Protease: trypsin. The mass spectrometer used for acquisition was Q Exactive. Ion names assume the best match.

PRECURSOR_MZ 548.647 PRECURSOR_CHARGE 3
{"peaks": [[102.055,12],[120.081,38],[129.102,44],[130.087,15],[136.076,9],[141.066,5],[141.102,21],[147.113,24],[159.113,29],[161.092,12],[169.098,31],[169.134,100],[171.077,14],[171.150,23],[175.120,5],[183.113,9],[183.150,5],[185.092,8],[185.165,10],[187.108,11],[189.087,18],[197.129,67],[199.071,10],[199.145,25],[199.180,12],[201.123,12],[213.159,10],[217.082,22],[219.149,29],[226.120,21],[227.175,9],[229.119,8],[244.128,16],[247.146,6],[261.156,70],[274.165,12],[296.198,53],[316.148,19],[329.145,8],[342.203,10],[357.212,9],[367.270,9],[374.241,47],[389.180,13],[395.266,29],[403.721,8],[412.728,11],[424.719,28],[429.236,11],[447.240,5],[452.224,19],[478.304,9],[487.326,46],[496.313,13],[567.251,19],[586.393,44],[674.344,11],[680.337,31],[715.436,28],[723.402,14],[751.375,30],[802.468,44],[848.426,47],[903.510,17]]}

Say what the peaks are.
mz,ion
147.113,y1 +K
261.156,y2 +N
374.241,y3 +L
487.326,y4 +L
586.393,y5 +V
715.436,y6 +E
802.468,y7 +S
903.510,y8 +T
197.129,b2 +PV
296.198,b3 +V
395.266,b4 +V
496.313,b5 +T
129.102,y1-H2O
130.087,y1-NH3
244.128,y2-NH3
357.212,y3-NH3
478.304,b5-H2O
723.402,b8-H2O
169.134,a2
367.270,a4
161.092,internal TS-CO
171.077,internal TS-H2O
171.150,internal VV-CO
183.113,internal VT-H2O
185.165,internal VL-CO
189.087,internal TS
199.071,internal SE-H2O
199.145,internal VV
199.180,internal LL-CO
201.123,internal VT
213.159,internal VL
217.082,internal SE
227.175,internal LL
229.119,internal EV
316.148,internal SEV
342.203,internal EVL
429.236,internal SEVL
102.055,E immonium

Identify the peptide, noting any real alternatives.
* PVVVTSGTTSEVLLNK (0.99)

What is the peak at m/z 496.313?
The peak at m/z 496.313 belongs to b5, i.e. the first 5 residues (PVVVT), charge 1+.

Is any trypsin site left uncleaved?
Zero missed sites.

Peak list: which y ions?
y1, y2, y3, y4, y5, y6, y7 and y8.

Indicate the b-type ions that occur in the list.
b2, b3, b4 and b5.